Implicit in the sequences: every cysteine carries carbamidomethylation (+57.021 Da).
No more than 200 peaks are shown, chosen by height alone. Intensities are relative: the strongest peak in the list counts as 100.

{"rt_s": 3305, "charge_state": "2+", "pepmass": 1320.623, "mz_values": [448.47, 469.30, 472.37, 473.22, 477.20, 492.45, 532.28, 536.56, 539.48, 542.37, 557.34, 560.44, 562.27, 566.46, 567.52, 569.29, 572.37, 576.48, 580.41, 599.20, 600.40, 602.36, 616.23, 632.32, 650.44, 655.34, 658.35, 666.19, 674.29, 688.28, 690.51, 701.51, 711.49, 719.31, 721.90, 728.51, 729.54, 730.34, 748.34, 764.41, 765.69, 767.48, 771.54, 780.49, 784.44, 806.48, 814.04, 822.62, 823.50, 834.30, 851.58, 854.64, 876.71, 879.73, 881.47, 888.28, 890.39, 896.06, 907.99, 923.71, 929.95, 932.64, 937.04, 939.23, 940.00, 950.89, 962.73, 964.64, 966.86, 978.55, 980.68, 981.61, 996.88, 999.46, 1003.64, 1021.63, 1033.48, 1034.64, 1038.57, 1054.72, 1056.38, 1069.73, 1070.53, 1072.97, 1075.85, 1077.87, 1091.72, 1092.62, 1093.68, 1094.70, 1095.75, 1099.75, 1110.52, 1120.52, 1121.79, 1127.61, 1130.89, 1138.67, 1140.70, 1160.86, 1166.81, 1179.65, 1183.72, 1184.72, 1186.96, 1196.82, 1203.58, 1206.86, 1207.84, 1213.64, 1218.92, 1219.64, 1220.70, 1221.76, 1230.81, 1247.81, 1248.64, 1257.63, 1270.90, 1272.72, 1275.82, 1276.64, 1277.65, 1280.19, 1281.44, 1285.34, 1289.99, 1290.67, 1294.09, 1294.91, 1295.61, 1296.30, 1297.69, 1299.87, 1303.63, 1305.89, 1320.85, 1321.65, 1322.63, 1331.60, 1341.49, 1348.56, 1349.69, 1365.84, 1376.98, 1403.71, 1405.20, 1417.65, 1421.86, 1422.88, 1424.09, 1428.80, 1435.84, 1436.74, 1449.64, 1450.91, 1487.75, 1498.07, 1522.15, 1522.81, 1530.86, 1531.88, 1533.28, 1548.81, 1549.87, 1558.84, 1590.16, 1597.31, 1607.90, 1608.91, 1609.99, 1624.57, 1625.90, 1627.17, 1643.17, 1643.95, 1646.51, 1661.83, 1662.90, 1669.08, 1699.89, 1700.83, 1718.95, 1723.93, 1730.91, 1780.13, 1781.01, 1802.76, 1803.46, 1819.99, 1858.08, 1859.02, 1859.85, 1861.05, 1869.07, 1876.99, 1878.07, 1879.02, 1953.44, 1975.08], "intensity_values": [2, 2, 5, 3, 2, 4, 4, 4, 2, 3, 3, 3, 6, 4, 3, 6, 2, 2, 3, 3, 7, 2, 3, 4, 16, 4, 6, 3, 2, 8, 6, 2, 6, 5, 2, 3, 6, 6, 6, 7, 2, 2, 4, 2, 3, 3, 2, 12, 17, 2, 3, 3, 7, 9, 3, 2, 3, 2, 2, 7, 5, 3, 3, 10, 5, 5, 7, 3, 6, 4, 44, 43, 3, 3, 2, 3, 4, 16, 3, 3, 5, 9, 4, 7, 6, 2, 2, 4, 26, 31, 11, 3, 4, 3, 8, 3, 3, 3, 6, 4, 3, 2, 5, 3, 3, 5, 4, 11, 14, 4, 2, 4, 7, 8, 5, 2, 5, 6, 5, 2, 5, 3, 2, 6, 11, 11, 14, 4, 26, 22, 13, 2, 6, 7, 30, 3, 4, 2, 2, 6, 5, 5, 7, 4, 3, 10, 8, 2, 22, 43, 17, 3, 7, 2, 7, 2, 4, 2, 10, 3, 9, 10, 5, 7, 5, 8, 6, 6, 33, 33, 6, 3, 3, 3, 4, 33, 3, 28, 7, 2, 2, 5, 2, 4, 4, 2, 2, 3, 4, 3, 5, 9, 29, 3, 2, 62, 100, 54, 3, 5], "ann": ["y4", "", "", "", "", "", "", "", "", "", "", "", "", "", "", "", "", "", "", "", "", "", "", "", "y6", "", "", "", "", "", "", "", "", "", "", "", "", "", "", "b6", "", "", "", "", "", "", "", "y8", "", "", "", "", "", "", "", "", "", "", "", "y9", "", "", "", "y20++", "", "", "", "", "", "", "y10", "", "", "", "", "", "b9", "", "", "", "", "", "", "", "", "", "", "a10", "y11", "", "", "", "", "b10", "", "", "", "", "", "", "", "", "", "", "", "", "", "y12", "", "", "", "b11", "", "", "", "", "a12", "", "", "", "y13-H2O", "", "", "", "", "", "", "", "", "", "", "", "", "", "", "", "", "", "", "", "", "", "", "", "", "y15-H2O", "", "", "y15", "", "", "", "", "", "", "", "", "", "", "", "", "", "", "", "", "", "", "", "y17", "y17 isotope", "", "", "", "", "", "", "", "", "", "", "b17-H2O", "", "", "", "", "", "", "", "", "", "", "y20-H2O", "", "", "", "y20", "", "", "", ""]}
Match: TLEECMPGDSVGASILGTGDTTTLSK
Assignment confidence: good, 90%
PTMs: only the fixed ones
Chemical formula: C108H182N28O44S2
Intensity explained: 22%
Taxon: Trypanosoma brucei

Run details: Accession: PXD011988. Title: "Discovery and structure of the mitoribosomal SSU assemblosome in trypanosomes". Source species: Trypanosoma brucei brucei TREU927. Digestion enzyme: trypsin. Instrument of acquisition: LTQ Orbitrap Elite. The fragment scans are low resolution (about ±0.5 m/z).